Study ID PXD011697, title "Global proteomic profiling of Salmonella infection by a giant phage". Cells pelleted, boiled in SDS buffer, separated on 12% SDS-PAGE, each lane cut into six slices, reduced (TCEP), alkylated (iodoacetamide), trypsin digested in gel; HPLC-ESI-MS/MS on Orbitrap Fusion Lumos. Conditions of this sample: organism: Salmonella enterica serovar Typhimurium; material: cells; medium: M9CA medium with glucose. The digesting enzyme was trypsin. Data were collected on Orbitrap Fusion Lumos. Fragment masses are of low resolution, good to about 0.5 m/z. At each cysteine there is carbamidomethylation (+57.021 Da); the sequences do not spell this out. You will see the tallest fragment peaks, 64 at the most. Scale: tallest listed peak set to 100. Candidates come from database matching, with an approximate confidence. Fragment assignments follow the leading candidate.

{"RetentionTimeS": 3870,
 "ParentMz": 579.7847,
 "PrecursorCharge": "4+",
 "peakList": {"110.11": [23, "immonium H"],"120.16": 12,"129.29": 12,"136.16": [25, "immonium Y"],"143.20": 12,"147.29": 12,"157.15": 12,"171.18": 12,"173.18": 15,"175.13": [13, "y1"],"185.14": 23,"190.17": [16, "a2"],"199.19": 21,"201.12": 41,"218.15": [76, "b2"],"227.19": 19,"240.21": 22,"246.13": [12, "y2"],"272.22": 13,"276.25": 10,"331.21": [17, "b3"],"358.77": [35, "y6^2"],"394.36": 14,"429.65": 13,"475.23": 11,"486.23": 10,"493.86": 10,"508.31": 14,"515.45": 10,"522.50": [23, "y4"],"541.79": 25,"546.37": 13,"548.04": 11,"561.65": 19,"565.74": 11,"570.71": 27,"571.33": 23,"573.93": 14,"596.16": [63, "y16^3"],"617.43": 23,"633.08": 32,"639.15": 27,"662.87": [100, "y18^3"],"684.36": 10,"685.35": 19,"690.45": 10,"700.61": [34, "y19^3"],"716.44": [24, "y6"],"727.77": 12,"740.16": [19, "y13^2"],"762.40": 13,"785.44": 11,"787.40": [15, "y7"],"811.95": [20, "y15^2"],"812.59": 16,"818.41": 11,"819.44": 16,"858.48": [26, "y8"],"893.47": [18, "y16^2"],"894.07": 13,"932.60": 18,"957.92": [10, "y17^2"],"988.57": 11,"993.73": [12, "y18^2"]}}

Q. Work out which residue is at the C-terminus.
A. The residue is arginine (R).

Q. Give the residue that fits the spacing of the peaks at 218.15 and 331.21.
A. Gap: 113.06 | Match: leucine or isoleucine (L/I) | Residue mass: 113.08

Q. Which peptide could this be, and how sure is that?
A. GCIAEYGSHEQLIAAHGLYAR (confidence 0.99)

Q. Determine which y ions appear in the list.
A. y1, y2, y4, y6, y7, y8, y13, y15, y16, y17, y18 and y19.

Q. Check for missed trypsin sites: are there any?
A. The peptide contains none.

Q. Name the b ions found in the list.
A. b2 and b3.